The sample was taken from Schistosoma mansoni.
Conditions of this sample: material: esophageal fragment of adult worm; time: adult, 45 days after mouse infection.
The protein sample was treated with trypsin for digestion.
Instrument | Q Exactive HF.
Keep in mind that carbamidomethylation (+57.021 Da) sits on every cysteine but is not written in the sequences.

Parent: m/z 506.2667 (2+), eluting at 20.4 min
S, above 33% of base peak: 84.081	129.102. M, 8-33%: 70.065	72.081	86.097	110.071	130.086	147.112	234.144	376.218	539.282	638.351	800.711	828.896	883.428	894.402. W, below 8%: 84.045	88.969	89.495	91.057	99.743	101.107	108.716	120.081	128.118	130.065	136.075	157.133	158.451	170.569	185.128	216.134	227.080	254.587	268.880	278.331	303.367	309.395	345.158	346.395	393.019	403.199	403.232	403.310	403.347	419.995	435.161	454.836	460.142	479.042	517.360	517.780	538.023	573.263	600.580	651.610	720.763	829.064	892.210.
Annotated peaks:
  147.112 y(1)
  234.144 y(2)
  376.218 y(4)
  539.282 y(5)
  638.351 y(6)
  883.428 y(8)
  129.102 y(1)-H2O
  130.086 y(1)-NH3
  216.134 y(2)-H2O
  101.107 a(1)
  72.081 immonium V
  84.081 immonium K-NH3
  136.075 immonium Y
Possible sequences:
1. KNMVYAASK [very strong, 99%]
PTMs: none; Mass error: -3.0 ppm; Intensity explained: 51%; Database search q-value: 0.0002; Source protein: Putative actin-depolymerizing factor (G4VGX1); Protein's organism: Schistosoma mansoni; Neutral mass: 1010.519 Da; Order not fixed by the main ion series: N2-M3